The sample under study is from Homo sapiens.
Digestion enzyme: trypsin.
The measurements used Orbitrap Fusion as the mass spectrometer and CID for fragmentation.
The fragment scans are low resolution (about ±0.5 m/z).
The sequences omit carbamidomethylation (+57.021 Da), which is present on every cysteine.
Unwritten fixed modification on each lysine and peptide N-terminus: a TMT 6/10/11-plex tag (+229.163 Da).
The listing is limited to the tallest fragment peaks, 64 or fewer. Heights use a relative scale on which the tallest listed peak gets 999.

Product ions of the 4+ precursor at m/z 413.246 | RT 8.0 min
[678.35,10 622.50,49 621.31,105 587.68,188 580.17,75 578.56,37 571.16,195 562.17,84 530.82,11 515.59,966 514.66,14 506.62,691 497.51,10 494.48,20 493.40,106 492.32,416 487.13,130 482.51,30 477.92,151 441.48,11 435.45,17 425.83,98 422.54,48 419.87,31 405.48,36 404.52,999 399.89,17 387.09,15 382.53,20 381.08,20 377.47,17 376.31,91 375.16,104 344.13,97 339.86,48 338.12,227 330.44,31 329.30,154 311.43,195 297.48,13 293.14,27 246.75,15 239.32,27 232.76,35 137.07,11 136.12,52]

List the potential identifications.
VYEGERPLTK
Confidence in the match: confident, 99%

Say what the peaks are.
y2++: 239.32
y5++: 422.54
y6++: 487.13
y7++: 515.59
y8++: 580.17
b1: 329.30
b2: 492.32
b3: 621.31
b3++: 311.43
b5++: 404.52
b6++: 482.51
b8++: 587.68
y6-H2O++: 477.92
y7-H2O++: 506.62
b8-H2O++: 578.56
y7+++ or y4++: 344.13
immonium Y: 136.12
b2 isotope: 493.40
b3 isotope: 622.50

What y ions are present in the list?
y2, y5, y6, y7 and y8.

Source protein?
Endoplasmic reticulum chaperone BiP (HSPA5, P11021), residues 465 to 474.